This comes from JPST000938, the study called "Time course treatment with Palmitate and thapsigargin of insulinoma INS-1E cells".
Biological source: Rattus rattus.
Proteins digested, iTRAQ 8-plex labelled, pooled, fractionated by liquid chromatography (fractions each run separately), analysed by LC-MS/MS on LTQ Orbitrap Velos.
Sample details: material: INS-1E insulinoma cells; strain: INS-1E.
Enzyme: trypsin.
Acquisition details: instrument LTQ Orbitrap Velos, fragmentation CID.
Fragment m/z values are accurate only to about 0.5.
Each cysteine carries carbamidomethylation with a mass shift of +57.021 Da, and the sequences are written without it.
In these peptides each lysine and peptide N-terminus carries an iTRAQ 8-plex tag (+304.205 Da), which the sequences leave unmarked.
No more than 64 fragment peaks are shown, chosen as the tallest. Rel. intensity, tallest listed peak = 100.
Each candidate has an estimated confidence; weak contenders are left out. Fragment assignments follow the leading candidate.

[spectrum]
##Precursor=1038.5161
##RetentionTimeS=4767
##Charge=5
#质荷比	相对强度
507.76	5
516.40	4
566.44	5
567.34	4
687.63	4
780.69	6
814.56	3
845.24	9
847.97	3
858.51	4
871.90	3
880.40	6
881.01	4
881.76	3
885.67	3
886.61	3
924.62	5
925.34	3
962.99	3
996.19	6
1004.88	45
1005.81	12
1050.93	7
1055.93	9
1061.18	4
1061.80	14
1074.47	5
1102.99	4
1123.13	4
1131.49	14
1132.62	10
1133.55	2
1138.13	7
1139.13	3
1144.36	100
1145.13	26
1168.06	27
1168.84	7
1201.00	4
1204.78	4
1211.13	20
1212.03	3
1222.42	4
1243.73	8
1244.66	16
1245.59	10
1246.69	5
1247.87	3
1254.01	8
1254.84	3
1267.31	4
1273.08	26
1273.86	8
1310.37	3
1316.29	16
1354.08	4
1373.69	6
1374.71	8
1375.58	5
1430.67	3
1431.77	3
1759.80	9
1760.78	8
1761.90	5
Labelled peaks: 885.67 (y5) | 1004.88 (y16++) | 1131.49 (b7) | 1132.62 (b7 isotope) | 1144.36 (y26+++) | 1168.06 (y27+++) | 1211.13 (y28+++) | 1244.66 (b8) | 1245.59 (b8 isotope) | 1254.01 (y29+++) | 1273.08 (y30+++) | 1373.69 (b9) | 1430.67 (b10) | 1431.77 (b10 isotope) | 1759.80 (b13) | 1760.78 (b13 isotope)
Putative IDs:
  DFCGTM[Oxidation]VIEGEEAPIAYTLDDTKPDGSCAAIM[Oxidation]GFILAHK - fairly confident
Modified residues: oxidation on M6 and oxidation on M32; Elemental formula: C206[13C]21H359N54[15N]3O72S4; Mass error: -4.6 ppm; Bond coverage: 9 of 38; Neutral mass: 5187.544 Da; Residues the ladder does not order: D1-V7, P14-K23, P24-F34, I35-K39